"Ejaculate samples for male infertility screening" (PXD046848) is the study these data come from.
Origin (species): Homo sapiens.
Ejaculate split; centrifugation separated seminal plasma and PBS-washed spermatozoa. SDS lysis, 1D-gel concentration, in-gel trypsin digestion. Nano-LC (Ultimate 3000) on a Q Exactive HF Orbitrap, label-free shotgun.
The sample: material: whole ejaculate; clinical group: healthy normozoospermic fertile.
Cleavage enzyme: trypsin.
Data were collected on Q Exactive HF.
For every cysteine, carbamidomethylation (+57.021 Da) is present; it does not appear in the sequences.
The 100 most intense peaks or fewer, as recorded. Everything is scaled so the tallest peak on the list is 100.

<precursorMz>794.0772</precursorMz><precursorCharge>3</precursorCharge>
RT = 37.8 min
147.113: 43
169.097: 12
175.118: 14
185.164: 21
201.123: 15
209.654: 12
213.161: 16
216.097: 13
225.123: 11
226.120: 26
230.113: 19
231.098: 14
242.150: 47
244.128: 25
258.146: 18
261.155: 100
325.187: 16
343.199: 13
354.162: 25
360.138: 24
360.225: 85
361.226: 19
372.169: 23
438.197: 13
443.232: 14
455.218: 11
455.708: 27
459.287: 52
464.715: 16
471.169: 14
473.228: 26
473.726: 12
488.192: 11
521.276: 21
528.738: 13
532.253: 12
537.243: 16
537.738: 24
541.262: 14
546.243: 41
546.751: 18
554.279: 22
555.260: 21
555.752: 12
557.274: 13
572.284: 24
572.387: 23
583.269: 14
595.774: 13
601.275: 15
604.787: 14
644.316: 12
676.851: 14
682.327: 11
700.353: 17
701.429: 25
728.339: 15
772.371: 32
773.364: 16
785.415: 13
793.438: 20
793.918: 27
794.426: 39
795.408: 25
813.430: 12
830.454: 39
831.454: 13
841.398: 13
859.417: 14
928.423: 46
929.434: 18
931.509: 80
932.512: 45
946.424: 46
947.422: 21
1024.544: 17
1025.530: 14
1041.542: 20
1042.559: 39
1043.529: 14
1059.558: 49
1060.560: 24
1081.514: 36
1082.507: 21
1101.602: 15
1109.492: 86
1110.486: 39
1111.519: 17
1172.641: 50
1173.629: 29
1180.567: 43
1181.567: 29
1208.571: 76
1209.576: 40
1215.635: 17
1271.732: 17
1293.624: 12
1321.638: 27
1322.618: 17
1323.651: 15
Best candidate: GRTQGGSQSSYVLQTEELVVNK (0.99)
Formula: C100H166N30O37 | Calculated monoisotopic mass: 2379.2030 Da | Precursor mass error: +2.8 ppm | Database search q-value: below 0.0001 | From protein: Semenogelin-2 (SEMG2, Q02383) | Protein positions: 184-205 | Precursor neutral mass: 2379.210 Da | Residues the ladder does not order: G1-Q4
Peaks accounted for:
* 147.113 = y1
* 261.155 = y2
* 360.225 = y3
* 459.287 = y4
* 572.387 = y5
* 701.429 = y6
* 830.454 = y7
* 931.509 = y8
* 1059.558 = y9
* 1172.641 = y10
* 1271.732 = y11
* 443.232 = b4
* 557.274 = b6
* 644.316 = b7
* 772.371 = b8
* 859.417 = b9
* 946.424 = b10
* 1109.492 = b11
* 555.260 = b11++
* 1208.571 = b12
* 604.787 = b12++
* 1321.638 = b13
* 244.128 = y2-NH3
* 343.199 = y3-NH3
* 813.430 = y7-NH3
* 1041.542 = y9-H2O
* 1042.559 = y9-NH3
* 521.276 = y9-H2O++
* 841.398 = b9-H2O
* 928.423 = b10-H2O
* 464.715 = b10-H2O++
* 546.243 = b11-H2O++
* 595.774 = b12-H2O++
* 1180.567 = a12
* 185.164 = internal VL-CO
* 213.161 = internal VL
* 216.097 = internal SQ
* 230.113 = internal TQ
* 231.098 = internal TE
* 242.150 = internal LQ
* 360.138 = internal TEE
* 361.226 = y3 iso1
* 831.454 = y7 iso1
* 932.512 = y8 iso1
* 947.422 = b10 iso1
* 1060.560 = y9 iso1
* 1181.567 = a12 iso1
* 1209.576 = b12 iso1